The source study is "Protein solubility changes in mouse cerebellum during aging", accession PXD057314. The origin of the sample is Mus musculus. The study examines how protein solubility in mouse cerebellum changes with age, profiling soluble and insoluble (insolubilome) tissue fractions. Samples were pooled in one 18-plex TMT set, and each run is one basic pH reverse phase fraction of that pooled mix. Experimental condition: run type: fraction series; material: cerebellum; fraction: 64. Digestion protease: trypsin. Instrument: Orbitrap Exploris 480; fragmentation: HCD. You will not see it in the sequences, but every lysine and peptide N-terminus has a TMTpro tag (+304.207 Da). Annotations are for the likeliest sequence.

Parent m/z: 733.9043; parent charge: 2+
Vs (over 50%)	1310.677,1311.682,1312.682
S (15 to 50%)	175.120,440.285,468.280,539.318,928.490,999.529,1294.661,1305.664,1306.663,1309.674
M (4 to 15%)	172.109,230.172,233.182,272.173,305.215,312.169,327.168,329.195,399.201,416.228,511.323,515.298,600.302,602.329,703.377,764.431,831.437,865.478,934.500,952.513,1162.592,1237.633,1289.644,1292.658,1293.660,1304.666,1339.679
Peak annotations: 175.12 y1 +R, 329.20 y3 +PG, 416.23 y4 +S, 515.30 y5 +V, 602.33 y6 +S, 703.38 y7 +T, 831.44 y9 +GA, 928.49 y10 +P, 999.53 y11 +A, 468.28 b1 +Y, 539.32 b2 +A, 764.43 b5 +PGA, 865.48 b6 +T, 952.51 b7 +S, 312.17 y3-17, 399.20 y4-17, 934.50 b7-18, 440.29 a1, 511.32 a2, 327.17 PGAT internal, 305.22 cleaved tag
Interpretation: YAPGATSVSPGR, probability 0.99
Calculated mass: 1465.7850 Da
Precursor mass error: +6.2 ppm
Backbone bonds with an ion: 9 of 11
Protein match: Sacsin (Sacs, Q9JLC8)
Organism: Mus musculus
Observed mass: 1465.794 Da